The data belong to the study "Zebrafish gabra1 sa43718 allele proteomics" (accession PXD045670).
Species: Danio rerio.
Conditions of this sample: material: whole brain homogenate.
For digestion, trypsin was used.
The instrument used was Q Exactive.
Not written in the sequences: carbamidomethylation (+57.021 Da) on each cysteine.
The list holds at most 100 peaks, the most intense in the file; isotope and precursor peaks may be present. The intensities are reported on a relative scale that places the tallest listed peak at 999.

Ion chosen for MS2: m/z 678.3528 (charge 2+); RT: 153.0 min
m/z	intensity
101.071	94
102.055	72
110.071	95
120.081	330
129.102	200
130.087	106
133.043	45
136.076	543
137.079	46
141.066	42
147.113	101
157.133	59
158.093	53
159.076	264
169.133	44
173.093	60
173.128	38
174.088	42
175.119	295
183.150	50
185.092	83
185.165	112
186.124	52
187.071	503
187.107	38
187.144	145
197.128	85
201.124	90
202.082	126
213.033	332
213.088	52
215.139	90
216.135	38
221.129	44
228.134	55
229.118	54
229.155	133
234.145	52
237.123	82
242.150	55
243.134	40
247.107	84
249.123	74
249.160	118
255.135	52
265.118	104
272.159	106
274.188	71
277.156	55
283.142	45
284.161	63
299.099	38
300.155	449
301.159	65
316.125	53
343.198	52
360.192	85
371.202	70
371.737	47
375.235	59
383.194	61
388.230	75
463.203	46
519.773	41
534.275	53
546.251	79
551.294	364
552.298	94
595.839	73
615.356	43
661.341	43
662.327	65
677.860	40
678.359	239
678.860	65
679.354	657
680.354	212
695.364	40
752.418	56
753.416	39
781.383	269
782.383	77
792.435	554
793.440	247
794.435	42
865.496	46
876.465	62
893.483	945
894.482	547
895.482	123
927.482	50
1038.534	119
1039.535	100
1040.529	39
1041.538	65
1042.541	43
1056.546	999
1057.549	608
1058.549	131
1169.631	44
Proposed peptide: DAIYTIQYNVR (0.99)
Modifications: none
Calculated monoisotopic mass: 1354.6881 Da
Precursor error: +2.2 ppm
Explained intensity: 62%
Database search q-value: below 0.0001
Observed mass: 1354.691 Da
Residues the ladder does not order: D1-A2, I6-Q7
Fragment matches: 175.12 = y1, 274.19 = y2, 388.23 = y3, 551.29 = y4, 792.44 = y6, 893.48 = y7, 1056.55 = y8, 1169.63 = y9, 187.07 = b2, 300.16 = b3, 158.09 = y1-NH3, 371.20 = y3-NH3, 662.33 = y5-NH3, 876.47 = y7-NH3, 1038.53 = y8-H2O, 519.77 = y8-H2O^2, 546.25 = b5-H2O, 159.08 = a2, 272.16 = a3, 187.14 = internal TI-CO, 197.13 = internal TI-H2O, 215.14 = internal TI, 237.12 = internal YT-CO, 242.15 = internal IQ, 247.11 = internal YT-H2O, 249.16 = internal IY-CO, 265.12 = internal YT, 277.16 = internal IY, 343.20 = internal TIQ, 101.07 = imm(Q), 136.08 = imm(Y), 137.08 = imm(Y) M+1, 301.16 = b3 M+1, 552.30 = y4 M+1, 793.44 = y6 M+1, 894.48 = y7 M+1, 895.48 = y7 M+2, 1039.54 = y8-H2O M+1, 1040.53 = y8-H2O M+2, 1057.55 = y8 M+1, 1058.55 = y8 M+2